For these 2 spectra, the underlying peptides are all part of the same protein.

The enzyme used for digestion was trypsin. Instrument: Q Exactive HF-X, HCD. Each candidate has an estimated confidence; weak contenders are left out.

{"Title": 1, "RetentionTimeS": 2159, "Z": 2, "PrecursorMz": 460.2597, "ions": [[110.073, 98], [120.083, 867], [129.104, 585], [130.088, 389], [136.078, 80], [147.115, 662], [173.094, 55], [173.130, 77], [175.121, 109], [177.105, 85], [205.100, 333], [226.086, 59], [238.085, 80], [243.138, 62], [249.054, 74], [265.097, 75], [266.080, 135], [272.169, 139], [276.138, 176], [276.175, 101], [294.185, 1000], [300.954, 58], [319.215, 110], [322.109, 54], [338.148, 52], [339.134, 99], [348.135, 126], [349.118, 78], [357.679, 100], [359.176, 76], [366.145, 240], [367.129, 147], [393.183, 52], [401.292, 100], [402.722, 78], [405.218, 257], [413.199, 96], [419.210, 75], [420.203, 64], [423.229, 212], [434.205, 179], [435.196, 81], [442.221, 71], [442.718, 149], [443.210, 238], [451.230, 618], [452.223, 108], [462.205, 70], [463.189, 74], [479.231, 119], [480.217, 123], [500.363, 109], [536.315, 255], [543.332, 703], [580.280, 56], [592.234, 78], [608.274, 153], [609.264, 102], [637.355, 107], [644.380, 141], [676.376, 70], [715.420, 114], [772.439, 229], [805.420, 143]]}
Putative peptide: FGATPISAR - firm
Labelled peaks:
  120.083 imm F
  175.121 y1
  177.105 a2
  205.100 b2
  272.169 y5 2+
  276.138 b3
  359.176 b4-H2O
  543.332 y5
  644.380 y6
  715.420 y7
  772.439 y8

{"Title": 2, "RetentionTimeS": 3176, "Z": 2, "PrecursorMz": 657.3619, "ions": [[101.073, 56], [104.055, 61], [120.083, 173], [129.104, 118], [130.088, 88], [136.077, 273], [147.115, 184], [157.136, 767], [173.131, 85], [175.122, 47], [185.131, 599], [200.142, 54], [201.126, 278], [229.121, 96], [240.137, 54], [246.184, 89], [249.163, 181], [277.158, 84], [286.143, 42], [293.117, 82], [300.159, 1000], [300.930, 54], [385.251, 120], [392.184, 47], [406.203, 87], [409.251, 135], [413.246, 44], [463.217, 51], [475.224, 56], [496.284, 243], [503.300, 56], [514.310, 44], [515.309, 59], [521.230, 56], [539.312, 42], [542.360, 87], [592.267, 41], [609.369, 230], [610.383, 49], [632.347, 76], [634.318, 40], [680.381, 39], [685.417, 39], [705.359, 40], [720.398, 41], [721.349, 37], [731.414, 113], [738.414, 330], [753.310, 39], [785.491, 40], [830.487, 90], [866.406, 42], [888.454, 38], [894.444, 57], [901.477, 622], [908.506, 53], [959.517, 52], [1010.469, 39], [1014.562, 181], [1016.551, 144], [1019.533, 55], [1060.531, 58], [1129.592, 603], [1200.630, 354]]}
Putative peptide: IADLYELSYVK - firm
Labelled peaks:
  129.104 y1-H2O
  130.088 y1-NH3
  136.077 imm Y
  147.115 y1
  157.136 a2
  173.131 internal-LS-CO
  185.131 b2
  201.126 internal-LS
  229.121 internal-DL
  246.184 y2
  249.163 internal-LY-CO
  277.158 internal-LY
  293.117 internal-YE
  300.159 b3
  385.251 a4
  392.184 internal-DLY
  406.203 internal-LYE
  409.251 y3
  413.246 b4
  496.284 y4
  521.230 internal-DLYE
  609.369 y5
  705.359 b6
  720.398 y6-H2O
  738.414 y6
  901.477 y7
  1014.562 y8
  1129.592 y9
  1200.630 y10

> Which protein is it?
2-succinyl-5-enolpyruvyl-6-hydroxy-3-cyclohexene-1-carboxylate synthase (menD, A0A9Q3XTB0, Leuconostoc gasicomitatum).

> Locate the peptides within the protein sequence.
FGATPISAR (280-288), IADLYELSYVK (488-498).

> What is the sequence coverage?
4% coverage, from 20 of 542 residues.